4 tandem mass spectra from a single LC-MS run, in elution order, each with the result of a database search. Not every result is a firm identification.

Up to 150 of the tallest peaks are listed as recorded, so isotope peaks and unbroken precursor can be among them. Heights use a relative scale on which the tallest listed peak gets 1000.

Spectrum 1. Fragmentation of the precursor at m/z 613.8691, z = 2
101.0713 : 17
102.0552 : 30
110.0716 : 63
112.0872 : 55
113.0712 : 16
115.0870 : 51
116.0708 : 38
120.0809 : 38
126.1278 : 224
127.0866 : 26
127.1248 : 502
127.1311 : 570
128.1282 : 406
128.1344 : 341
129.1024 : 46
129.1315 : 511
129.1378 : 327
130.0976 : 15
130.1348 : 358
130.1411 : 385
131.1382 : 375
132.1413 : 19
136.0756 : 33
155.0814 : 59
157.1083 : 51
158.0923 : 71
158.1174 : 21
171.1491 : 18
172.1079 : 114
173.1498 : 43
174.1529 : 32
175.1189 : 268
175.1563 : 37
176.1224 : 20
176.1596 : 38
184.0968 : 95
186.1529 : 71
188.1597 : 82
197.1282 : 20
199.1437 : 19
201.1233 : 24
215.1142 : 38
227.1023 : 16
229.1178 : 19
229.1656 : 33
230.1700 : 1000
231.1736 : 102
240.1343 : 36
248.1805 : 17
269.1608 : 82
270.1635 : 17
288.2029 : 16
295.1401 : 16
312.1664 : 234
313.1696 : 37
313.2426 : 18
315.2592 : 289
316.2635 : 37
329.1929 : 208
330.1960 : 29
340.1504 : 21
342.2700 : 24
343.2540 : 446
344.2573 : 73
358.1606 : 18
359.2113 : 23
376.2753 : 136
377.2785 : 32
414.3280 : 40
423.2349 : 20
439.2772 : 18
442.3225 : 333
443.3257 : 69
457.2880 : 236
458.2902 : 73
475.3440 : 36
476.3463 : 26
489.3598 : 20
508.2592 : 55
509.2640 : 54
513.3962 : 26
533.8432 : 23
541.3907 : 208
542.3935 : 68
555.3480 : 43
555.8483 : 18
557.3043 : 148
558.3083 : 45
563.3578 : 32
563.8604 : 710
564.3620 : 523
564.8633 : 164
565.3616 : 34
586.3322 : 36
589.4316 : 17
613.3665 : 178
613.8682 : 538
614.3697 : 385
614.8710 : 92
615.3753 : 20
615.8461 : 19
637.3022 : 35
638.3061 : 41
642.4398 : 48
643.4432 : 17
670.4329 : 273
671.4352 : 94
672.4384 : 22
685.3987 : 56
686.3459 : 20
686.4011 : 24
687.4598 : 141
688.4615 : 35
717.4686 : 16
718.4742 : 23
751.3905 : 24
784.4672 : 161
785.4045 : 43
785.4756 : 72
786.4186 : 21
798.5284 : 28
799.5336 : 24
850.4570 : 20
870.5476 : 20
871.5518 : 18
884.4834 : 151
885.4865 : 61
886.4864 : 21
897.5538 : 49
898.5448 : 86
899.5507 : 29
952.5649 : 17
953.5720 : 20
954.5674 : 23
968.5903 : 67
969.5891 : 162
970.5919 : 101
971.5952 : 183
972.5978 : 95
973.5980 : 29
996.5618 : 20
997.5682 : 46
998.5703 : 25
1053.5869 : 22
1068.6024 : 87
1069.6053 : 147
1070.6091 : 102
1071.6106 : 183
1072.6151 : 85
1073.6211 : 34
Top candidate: [+229.1629]-IVVEK[+100.0160]PGR [90%]
Peak labels:
- intact tag, 230.17
- reporter, 127.13
- parent^2, 613.87
- reporter, 129.13
- reporter, 127.12
- b1, 343.25
- reporter, 128.13
- parent^2 13C, 614.37
- reporter, 130.14
- reporter, 131.14
- reporter, 130.13
- reporter, 128.13
- b2, 442.32
- reporter, 129.14
- a1, 315.26
- b4, 670.43
- y1, 175.12
- y3-17, 312.17
- reporter, 126.13
- y3, 329.19
- b3, 541.39
- y7, 884.48
- y4, 557.30
- intact tag 13C, 231.17
- b4 13C, 671.44
- parent^2 13C2, 614.87
- b5, 898.54
- b1 13C, 344.26
- y1-17, 158.09
- b2 13C, 443.33
- b3 13C, 542.39
- y7 13C, 885.49
- R-17 immonium, 112.09
- y1-18, 157.11
- a4, 642.44
- y4 13C, 558.31
- a2, 414.33
- y2-17, 215.11
- y3-17 13C, 313.17
- a1 13C, 316.26
- E immonium, 102.06
- y3 13C, 330.20
- b5 13C, 899.55
- a3, 513.40
- b4 13C2, 672.44
- y7 13C2, 886.49
- y5, 686.35
- a5, 870.55
- y1 13C, 176.12
- parent^2 13C3, 615.38
- reporter 13C, 132.14
- a5 13C, 871.55
- a4 13C, 643.44

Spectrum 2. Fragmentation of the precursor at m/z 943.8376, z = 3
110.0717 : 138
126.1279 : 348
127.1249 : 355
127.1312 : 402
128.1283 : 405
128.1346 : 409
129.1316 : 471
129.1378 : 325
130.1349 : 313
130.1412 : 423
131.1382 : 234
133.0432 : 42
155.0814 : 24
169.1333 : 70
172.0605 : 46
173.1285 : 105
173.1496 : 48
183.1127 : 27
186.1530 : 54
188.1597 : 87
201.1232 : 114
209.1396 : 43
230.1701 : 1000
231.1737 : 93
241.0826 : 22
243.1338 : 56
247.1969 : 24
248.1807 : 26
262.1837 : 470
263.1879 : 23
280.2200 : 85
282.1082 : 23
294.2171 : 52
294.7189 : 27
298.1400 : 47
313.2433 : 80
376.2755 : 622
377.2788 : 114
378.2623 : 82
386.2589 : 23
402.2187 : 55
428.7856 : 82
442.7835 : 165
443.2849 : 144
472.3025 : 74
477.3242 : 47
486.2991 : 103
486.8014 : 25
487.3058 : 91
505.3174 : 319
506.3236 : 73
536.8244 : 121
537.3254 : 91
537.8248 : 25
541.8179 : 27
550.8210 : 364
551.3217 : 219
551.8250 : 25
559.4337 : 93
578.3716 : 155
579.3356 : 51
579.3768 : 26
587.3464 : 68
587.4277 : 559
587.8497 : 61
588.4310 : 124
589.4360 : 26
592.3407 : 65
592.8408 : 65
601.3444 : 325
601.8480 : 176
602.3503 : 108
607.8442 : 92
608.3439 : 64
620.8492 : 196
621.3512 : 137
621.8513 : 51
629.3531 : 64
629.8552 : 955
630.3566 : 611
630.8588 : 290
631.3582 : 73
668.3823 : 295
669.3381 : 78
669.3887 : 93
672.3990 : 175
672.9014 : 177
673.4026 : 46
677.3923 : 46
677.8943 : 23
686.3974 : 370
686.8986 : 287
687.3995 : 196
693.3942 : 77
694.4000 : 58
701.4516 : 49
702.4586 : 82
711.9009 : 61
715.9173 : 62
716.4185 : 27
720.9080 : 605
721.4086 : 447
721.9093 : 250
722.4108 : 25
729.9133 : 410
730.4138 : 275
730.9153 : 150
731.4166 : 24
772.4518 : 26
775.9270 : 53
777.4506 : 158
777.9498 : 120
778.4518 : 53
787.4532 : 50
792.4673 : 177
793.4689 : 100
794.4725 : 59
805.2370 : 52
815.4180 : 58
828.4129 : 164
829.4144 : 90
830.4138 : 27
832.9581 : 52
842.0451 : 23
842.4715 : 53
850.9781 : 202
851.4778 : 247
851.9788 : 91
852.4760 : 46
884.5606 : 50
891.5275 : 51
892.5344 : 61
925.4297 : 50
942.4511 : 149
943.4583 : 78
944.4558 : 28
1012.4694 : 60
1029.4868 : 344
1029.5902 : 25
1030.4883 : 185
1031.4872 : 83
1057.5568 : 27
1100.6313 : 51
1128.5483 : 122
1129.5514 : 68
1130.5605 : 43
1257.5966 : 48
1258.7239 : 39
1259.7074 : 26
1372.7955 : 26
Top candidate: [+229.1629]-K[+229.1629]PAESETGLSLEVSNC[+57.0215]YEK[+229.1629] via the M+1 peak [99%]
Peak labels:
- intact tag, 230.17
- b8^2, 629.86
- y1, 376.28
- b8^2 13C, 630.36
- b10-18^2, 720.91
- b1, 587.43
- reporter, 129.13
- b10-18^2 13C, 721.41
- reporter, 130.14
- b10^2, 729.91
- reporter, 128.13
- reporter, 128.13
- reporter, 127.13
- b9^2, 686.40
- b6^2, 550.82
- reporter, 127.12
- reporter, 126.13
- y6, 1029.49
- reporter, 129.14
- b7^2, 601.34
- y2, 505.32
- reporter, 130.13
- y3, 668.38
- b8^2 13C2, 630.86
- b9^2 13C, 686.90
- b10^2 13C, 730.41
- b10-18^2 13C2, 721.91
- b12^2 13C, 851.48
- reporter, 131.14
- b6^2 13C, 551.32
- b12^2, 850.98
- b8-18^2, 620.85
- b9^2 13C2, 687.40
- y6 13C, 1030.49
- b7^2 13C, 601.85
- b4^2, 442.78
- y4, 828.41
- b11-18^2, 777.45
- b10^2 13C2, 730.92
- b4^2 13C, 443.28
- b8-18^2 13C, 621.35
- b1 13C, 588.43
- y7, 1128.55
- b11-18^2 13C, 777.95
- int(LS), 201.12
- y1 13C, 377.28
- b7^2 13C2, 602.35
- int(LS-28), 173.13
- b5^2, 486.30
- a1, 559.43
- y3 13C, 669.39
- intact tag 13C, 231.17
- b12^2 13C2, 851.98
- y2-18, 487.31
- y4 13C, 829.41
- y6 13C2, 1031.49
- b3^2, 378.26
- y2 13C, 506.32
- b8^2 13C3, 631.36
- y7 13C, 1129.55
- b7-18^2 13C, 592.84
- b7-18^2, 592.34
- y6-17, 1012.47
- int(LE), 243.13
- b11-18^2 13C2, 778.45
- b12-17^2, 842.47
- b1^2, 294.22
- b8-18^2 13C2, 621.85
- b6, 1100.63
- b4, 884.56
- y5-17, 925.43
- y8, 1257.60
- int(PAE), 298.14
- b12^2 13C3, 852.48
- b9-18^2, 677.39
- y7 13C2, 1130.56
- C(cam) immonium, 133.04
- y4 13C2, 830.41
- int(LS-18), 183.11
- b1^2 13C, 294.72
- b6-18^2, 541.82
- b1 13C2, 589.44
- b6^2 13C2, 551.83
- b10-18^2 13C3, 722.41
- b5^2 13C, 486.80
- b10^2 13C3, 731.42
- b9-18^2 13C, 677.89

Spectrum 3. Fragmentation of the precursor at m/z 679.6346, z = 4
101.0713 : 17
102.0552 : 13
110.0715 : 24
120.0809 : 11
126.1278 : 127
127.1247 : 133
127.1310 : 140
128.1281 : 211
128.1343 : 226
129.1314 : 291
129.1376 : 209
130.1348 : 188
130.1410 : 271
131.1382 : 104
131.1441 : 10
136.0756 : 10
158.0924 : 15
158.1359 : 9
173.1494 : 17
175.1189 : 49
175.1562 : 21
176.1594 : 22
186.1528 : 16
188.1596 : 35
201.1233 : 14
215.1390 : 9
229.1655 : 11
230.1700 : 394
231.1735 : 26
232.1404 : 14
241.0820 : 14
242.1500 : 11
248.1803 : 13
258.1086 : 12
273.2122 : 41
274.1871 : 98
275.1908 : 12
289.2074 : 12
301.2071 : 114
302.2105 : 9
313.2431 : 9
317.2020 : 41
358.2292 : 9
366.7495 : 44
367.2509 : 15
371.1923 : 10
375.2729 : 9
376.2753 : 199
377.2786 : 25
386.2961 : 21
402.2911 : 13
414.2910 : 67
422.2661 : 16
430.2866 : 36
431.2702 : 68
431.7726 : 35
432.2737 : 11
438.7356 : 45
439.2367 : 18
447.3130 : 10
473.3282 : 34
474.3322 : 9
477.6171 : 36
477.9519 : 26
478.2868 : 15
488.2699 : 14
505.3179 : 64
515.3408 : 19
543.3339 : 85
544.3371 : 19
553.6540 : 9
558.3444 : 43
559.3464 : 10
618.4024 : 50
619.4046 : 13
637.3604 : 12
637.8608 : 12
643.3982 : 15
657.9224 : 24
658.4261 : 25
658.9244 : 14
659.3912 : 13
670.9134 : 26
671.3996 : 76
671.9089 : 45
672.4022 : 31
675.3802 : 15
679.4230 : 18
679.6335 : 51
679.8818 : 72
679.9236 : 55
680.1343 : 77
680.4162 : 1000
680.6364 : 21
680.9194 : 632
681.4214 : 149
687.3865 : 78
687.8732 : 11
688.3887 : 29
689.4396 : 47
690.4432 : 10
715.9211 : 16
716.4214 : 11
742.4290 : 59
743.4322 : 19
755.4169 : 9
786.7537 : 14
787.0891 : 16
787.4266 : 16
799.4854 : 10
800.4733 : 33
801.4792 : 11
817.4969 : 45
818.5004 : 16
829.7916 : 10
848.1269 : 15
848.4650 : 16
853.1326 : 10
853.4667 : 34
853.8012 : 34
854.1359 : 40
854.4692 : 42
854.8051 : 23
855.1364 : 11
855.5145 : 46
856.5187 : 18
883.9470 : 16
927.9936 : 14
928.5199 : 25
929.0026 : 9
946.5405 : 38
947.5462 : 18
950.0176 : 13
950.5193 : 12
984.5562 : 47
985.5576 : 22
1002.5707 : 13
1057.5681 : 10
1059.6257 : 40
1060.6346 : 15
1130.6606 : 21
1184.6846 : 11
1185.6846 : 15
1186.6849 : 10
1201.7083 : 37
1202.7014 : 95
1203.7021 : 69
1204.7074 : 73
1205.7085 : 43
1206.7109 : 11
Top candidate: [+229.1629]-SIQEIQELDK[+229.1629]D[-18.0106]DESLRK[+229.1629] [40%]; or [+229.1629]-SIQEIQELDK[+229.1629]DD[-18.0106]ESLRK[+229.1629] [40%]
Peak labels (best match):
- intact tag, 230.17
- reporter, 129.13
- reporter, 130.14
- reporter, 128.13
- reporter, 128.13
- reporter, 129.14
- y1, 376.28
- reporter, 130.13
- reporter, 127.13
- reporter, 127.12
- reporter, 126.13
- reporter, 131.14
- b4, 687.39
- parent^4 13C2, 680.13
- parent^4 13C, 679.88
- y5^2, 431.27
- parent^4, 679.63
- y4^2, 366.75
- b3, 558.34
- b1, 317.20
- y8^3, 477.62
- b2, 430.29
- y5^2 13C, 431.77
- b5, 800.47
- b4 13C, 688.39
- intact tag 13C, 231.17
- y8^3 13C, 477.95
- y1 13C, 377.28
- Q immonium, 101.07
- y5-18^2, 422.27
- y8^2, 715.92
- y4^2 13C, 367.25
- y8^3 13C2, 478.29
- parent-17^4, 675.38
- b12^2, 927.99
- E immonium, 102.06
- a4, 659.39
- y12-17^2, 950.02
- a2, 402.29
- y12-17^2 13C, 950.52
- a1, 289.21
- b5 13C, 801.48
- y5^2 13C2, 432.27
- y8^2 13C, 716.42
- reporter, 131.14
- b3 13C, 559.35
- int(IQE), 371.19
- b7, 1057.57
- y10^3, 553.65

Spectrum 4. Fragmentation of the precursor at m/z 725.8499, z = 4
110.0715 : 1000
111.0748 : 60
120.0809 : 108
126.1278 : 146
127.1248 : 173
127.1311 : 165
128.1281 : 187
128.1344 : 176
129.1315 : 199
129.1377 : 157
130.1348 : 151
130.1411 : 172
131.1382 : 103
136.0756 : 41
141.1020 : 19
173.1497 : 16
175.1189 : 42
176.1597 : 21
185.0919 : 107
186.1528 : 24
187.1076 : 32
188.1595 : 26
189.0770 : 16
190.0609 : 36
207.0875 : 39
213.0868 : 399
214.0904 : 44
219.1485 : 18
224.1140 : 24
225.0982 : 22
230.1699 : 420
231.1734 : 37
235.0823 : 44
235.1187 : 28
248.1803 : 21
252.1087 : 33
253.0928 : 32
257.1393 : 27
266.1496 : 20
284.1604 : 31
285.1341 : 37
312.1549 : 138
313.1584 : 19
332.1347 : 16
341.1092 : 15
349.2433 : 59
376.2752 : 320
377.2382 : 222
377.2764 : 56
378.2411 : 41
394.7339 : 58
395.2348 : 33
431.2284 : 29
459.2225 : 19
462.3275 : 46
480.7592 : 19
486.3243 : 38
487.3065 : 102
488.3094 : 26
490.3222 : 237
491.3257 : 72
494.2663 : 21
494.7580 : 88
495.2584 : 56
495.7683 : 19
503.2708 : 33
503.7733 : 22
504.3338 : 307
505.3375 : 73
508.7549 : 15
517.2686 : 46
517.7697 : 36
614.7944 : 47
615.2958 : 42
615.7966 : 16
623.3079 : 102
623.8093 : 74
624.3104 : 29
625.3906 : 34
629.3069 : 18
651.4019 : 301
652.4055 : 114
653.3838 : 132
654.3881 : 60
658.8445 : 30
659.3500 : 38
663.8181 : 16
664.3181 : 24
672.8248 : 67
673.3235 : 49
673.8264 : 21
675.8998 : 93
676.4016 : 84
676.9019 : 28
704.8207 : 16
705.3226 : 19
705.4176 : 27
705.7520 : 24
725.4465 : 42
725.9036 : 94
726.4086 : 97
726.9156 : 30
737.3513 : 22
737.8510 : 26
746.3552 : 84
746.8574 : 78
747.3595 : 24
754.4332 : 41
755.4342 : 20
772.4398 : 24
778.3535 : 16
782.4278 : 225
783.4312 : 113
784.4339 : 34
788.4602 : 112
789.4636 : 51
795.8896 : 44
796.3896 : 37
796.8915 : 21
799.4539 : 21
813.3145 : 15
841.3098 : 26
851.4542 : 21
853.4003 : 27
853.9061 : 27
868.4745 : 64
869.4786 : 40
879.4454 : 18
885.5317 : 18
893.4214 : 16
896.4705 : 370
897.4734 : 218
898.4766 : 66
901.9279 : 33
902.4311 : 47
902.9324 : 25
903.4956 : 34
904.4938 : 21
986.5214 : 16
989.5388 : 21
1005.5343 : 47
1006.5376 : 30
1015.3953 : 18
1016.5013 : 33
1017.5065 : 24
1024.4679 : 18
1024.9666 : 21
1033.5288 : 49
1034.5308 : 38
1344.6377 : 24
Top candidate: none found

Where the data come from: The specimen is from Mus musculus. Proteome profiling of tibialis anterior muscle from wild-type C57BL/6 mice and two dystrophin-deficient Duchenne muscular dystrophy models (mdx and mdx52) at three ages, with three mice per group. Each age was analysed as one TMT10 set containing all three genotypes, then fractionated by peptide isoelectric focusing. Experimental condition: strain: C57BL/6 background; material: tibialis anterior muscle; health: mixed: healthy and Duchenne muscular dystrophy models; multiplexed genotypes: wild type, mdx, mdx52 (3 mice each); fraction: IEF fraction 52. The protein sample was treated with trypsin for digestion. Precursors were fragmented using HCD; instrument: Q Exactive.